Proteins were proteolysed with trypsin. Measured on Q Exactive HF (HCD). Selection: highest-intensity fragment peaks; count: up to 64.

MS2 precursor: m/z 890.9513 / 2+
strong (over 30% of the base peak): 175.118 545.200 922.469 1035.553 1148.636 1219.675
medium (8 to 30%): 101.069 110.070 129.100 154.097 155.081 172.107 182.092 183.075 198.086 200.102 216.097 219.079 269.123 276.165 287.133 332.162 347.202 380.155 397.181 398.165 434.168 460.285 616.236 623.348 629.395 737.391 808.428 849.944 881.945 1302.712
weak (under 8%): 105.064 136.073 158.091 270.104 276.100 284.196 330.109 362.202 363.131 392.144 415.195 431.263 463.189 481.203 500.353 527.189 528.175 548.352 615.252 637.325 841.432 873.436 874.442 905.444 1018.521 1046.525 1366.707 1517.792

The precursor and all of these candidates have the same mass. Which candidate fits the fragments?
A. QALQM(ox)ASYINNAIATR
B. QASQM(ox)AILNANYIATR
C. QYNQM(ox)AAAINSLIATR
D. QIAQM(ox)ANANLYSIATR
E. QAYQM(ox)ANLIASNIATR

The answer is B, QASQM(ox)AILNANYIATR. The b and y ions that match come to 6 for A, 15 for B, 4 for C, 4 for D and 5 for E.

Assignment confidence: 99%
Fragment assignments: 175.118: y1, 276.165: y2, 347.202: y3, 460.285: y4, 623.348: y5, 737.391: y6, 808.428: y7, 922.469: y8, 1035.553: y9, 1148.636: y10, 1219.675: y11, 1366.707: y12, 200.102: b2, 287.133: b3, 415.195: b4, 158.091: y1-NH3, 905.444: y8-NH3, 1018.521: y9-NH3, 1302.712: y12-CH4SO, 1517.792: y14-CH4SO, 182.092: b2-H2O, 183.075: b2-NH3, 269.123: b3-H2O, 270.104: b3-NH3, 397.181: b4-H2O, 398.165: b4-NH3, 545.200: b5-NH3, 615.252: b6-H2O, 616.236: b6-NH3, 101.069: a1, 172.107: a2, 881.945: prec-H2O²⁺, 198.086: internal SQ-H2O, 216.097: internal SQ, 219.079: internal M(ox)A, 276.100: internal QM(ox), 332.162: internal M(ox)AI, 363.131: internal SQM(ox), 434.168: internal ASQM(ox), 463.189: internal NANY, 136.073: Imm-Y